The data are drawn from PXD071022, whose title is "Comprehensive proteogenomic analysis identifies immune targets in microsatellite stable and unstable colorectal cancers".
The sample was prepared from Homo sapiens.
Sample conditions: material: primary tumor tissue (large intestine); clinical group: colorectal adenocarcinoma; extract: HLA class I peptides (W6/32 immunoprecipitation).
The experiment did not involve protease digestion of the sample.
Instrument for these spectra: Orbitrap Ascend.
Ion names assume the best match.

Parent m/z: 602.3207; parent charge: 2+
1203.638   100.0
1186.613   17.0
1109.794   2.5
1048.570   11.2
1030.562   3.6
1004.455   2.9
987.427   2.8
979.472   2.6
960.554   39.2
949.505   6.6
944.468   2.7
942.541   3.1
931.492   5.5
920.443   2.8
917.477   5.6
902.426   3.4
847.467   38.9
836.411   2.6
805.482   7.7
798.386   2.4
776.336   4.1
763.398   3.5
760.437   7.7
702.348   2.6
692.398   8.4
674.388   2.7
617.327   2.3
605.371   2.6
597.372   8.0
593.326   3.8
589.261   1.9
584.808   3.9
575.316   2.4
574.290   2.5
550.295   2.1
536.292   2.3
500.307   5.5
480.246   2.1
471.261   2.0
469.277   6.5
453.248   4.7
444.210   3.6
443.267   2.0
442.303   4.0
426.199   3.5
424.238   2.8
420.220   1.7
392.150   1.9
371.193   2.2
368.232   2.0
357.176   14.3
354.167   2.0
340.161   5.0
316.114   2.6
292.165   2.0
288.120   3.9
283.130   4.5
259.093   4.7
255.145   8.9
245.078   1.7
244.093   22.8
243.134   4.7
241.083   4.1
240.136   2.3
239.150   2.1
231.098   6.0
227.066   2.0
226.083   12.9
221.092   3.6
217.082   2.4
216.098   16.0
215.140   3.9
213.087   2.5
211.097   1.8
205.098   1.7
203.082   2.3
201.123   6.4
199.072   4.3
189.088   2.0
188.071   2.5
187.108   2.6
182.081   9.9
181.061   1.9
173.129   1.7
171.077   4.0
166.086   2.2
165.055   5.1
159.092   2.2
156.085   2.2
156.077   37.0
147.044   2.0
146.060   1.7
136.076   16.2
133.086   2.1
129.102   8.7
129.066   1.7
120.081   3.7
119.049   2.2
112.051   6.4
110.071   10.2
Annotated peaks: 110.07: imm(H), 136.08: imm(Y), 156.08: y1+, 173.13: LS-CO internal, 201.12: LS internal, 215.14: TI internal, 216.10: a2+, 226.08: b2-H2O+, 227.07: b2-NH3+, 243.13: EL internal, 244.09: b2+, 255.15: y2+, 292.17: YK internal, 357.18: b3+, 368.23: y3+, 424.24: y7++, 426.20: b4-H2O+, 442.30: KTIV internal, 444.21: b4+, 469.28: y4+, 480.25: SYKT internal, 536.29: y9-H2O++, 589.26: b5-H2O+, 597.37: y5+, 760.44: y6+, 836.41: b7+, 847.47: y7+, 931.49: b8-H2O+, 942.54: y8-H2O+, 949.51: b8+, 960.55: y8+, 1030.56: b9-H2O+, 1048.57: b9+, 1203.64: parent+
Interpretation: NELSYKTIVH
Conf.: 0.99
Mods: none
Molecular formula: C54H86N14O17
Calculated monoisotopic mass: 1202.6295 Da
Error: -2.2 ppm
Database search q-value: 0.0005
Protein: COP9 signalosome complex subunit 4 (COPS4, Q9BT78)
Location: 209-218
Taxon: Homo sapiens
Precursor neutral mass: 1202.627 Da